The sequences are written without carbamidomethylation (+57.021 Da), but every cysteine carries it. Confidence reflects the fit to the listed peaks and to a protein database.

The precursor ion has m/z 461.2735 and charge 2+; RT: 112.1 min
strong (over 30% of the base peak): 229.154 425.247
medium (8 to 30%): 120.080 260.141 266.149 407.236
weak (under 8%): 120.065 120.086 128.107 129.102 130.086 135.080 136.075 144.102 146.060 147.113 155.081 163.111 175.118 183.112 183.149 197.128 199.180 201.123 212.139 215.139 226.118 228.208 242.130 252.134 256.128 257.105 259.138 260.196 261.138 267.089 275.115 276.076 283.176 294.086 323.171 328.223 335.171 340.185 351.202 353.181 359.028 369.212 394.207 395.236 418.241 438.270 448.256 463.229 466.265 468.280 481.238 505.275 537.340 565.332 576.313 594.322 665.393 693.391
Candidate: AGPPASIVPL
Match probability: 99%
Formula: C43H72N10O12; Matched intensity: 49%; Protein match: Serine/threonine-protein kinase PAK 4 (PAK4, O96013); Protein positions: 575-584; Protein's organism: Homo sapiens; Precursor neutral mass: 920.532 Da; Termini: one end was not made by the enzyme; Stretches of unproven order: A1-P3, P9-L10
Matched peaks: 229.154 is y2, 266.149 is PPA internal, 576.313 is b7-H2O, 466.265 is PPASI internal, 565.332 is PPASIV internal, 394.207 is b5, 353.181 is PPAS internal, 594.322 is b7, 323.171 is b4, 481.238 is b6, 226.118 is b3, 693.391 is b8, 369.212 is PASI internal, 328.223 is y3, 463.229 is b6-H2O, 256.128 is PAS internal, 468.280 is PASIV internal, 665.393 is a8, 252.134 is GPP internal

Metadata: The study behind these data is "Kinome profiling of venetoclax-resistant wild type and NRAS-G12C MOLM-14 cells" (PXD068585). The sample is from Homo sapiens. The study asks how acute myeloid leukemia cells become resistant to venetoclax and gilteritinib, with RAS pathway stimulation as the suspected cause. Kinome profiling by multiplexed kinase inhibitor bead enrichment compared MOLM-14 cells with wild type or G12C-mutant NRAS, either treatment-naive or venetoclax resistant. The sample: strain: MOLM-14; material: cells; genotype: NRAS G12C; extract: multiplexed kinase inhibitor bead enrichment. Digested with trypsin. Fragmentation was carried out by HCD, with Q Exactive HF as the instrument.